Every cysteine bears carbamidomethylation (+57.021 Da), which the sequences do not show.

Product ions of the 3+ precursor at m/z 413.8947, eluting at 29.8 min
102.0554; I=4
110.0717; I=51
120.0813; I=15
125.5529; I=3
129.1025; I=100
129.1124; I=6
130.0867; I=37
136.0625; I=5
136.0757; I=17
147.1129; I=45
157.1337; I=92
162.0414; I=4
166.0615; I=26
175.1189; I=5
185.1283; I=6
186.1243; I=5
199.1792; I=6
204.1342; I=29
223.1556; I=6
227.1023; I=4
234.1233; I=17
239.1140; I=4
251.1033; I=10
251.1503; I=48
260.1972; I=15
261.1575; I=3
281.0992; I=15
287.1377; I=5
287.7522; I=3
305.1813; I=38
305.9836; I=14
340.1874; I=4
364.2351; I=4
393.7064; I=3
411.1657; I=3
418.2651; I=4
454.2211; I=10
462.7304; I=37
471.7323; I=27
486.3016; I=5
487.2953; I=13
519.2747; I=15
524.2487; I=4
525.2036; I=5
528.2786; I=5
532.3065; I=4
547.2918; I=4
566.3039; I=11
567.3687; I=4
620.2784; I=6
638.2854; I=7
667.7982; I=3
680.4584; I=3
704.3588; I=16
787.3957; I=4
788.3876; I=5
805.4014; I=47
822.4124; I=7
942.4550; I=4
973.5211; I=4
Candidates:
* AIIHTGDNLTGK | 99%
Elemental formula: C53H90N16O18; Calculated monoisotopic mass: 1238.6619 Da; Precursor mass error: +0.3 ppm; Bond coverage: 9 of 11; Protein: Tellurium resistance protein terD4 (terD4, Q187A9); Species: Clostridioides difficile; Neutral mass: 1238.662 Da; Order taken from the database: A1-I2, G6-D7
Fragment ions: 147.1129: y1, 204.1342: y2, 305.1813: y3, 418.2651: y4, 532.3065: y5, 704.3588: y7, 805.4014: y8, 942.4550: y9, 471.7323: y9^2+, 528.2786: y10^2+, 185.1283: b2, 822.4124: b8, 547.2918: b11^2+, 129.1025: y1-H2O, 130.0867: y1-NH3, 186.1243: y2-H2O, 787.3957: y8-H2O, 788.3876: y8-NH3, 462.7304: y9-H2O^2+, 519.2747: y10-H2O^2+, 157.1337: a2, 223.1556: internal IH-CO, 239.1140: internal HT, 251.1503: internal IH, 364.2351: internal IIH, 110.0717: imm(H)

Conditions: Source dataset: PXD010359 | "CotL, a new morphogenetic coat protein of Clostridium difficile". Species: Clostridioides difficile 630. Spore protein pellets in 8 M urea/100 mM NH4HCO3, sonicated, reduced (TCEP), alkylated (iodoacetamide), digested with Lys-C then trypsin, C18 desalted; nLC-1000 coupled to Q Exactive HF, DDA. Conditions of this sample: strain: 630; material: spores; extract: total spore proteins, urea 8 M. Enzymatic digestion was performed using trypsin. Data were collected with HCD fragmentation on Q Exactive HF.